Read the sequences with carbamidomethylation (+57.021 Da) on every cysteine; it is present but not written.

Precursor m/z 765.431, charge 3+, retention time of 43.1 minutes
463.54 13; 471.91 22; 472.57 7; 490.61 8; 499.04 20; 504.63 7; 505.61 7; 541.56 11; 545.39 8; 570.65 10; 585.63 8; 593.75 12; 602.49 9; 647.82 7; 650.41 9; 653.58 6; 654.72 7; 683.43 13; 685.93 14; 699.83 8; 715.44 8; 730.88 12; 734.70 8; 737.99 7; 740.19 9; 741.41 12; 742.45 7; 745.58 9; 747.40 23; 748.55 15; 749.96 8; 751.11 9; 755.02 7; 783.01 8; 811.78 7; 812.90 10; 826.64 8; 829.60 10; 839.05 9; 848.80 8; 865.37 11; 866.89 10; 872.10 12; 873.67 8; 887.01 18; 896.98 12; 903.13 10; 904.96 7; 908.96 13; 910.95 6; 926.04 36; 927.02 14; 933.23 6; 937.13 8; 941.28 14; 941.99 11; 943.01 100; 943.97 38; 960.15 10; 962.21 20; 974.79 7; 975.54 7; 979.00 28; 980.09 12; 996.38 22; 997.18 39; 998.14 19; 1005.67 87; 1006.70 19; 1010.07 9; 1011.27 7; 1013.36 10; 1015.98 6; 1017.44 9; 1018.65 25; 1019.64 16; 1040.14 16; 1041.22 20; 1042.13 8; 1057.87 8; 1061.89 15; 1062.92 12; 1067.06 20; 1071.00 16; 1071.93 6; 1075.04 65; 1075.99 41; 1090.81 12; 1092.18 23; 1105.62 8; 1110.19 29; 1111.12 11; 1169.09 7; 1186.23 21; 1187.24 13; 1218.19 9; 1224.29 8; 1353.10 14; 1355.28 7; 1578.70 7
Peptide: TIQNLEIIAIDQPNNIMLIK
Confidence: good
Cleavages seen: 8 of 19
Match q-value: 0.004
Protein: Large ribosomal subunit protein uL3 (rplC, Q6MSM6)
Position in protein: 167-186
Stretches of unproven order: T1-L5, I8-I10, P13-I16, M17-I19
Assigned peaks: 504.63 is y4; 570.65 is b5; 593.75 is y10^2+; 699.83 is b6; 812.90 is b7; 910.95 is y16-H2O^2+; 943.01 is y8; 943.97 is y8 iso1; 1071.00 is y9; 1071.93 is y9 iso1; 1075.04 is b19^2+; 1353.10 is b12

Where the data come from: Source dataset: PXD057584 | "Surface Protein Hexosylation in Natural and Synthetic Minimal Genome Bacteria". The study's record names Mycoplasmoides genitalium G37 and Mycoplasma mycoides subsp. capri str. GM12. Sample details: strain: JCVI-Syn3A; material: membrane-enriched cell fraction; genotype: synthetic minimal genome; medium: SP4 medium with 3 mg/mL maltose; time: stationary phase; extract: trypsin/Lys-C digest, C18 cleanup. The protease here was trypsin. Tandem mass spectra were obtained on LTQ Orbitrap Velos Pro. Expect fragment mass errors of up to 0.5 m/z.